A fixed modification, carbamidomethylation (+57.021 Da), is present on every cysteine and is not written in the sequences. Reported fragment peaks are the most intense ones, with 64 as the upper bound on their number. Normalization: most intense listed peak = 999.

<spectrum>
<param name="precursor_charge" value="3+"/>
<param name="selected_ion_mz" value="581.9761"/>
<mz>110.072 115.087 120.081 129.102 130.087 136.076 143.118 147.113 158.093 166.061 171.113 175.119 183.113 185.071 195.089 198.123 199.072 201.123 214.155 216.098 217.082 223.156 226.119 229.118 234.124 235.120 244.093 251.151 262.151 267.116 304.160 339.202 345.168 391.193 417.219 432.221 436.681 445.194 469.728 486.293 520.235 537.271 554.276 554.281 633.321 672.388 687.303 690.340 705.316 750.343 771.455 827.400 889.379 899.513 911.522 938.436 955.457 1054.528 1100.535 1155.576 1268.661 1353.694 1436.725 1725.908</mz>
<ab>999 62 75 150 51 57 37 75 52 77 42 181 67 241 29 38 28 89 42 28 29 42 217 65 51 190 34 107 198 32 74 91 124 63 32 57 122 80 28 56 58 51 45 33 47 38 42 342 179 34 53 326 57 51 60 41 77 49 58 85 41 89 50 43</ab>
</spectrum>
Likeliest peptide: HPQILTVQHGLEESR (99%)
Modified residues: none | Precursor mass error: +0.1 ppm | Share of listed intensity explained: 61% | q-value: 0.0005 | Order not shown by the fragments: H1-P2, Q3-I4
Marked peaks: imm. H (110.072), int. GL-CO (143.118), y1-NH3 (158.093), int. GL (171.113), y1 (175.119), int. TV-H2O (183.113), int. HG (195.089), int. PQ-CO (198.123), int. ES-H2O (199.072), int. TV (201.123), int. ES (217.082), int. PQ (226.119), b2 (235.120), y2 (262.151), int. PQI (339.202), b3-H2O (345.168), y3 (391.193), y4 (520.235), y5 (633.321), b6-H2O (672.388), y6 (690.340), b7-H2O (771.455), y7 (827.400), b8-H2O (899.513), y8-NH3 (938.436), y8 (955.457), y9 (1054.528), y10 (1155.576), y11 (1268.661)

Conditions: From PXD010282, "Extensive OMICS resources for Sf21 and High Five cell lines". Organisms in this study: Spodoptera frugiperda and Trichoplusia ni. Recorded for this sample: strain: Sf21; material: cells; extract: tryptic peptides, high pH reversed-phase prefractionated; method: MaxQuant Andromeda peak list, HCD FTMS. Enzyme used for proteolysis: trypsin. Processing: isotope clusters collapsed and converted to charge 1; other peaks left as measured.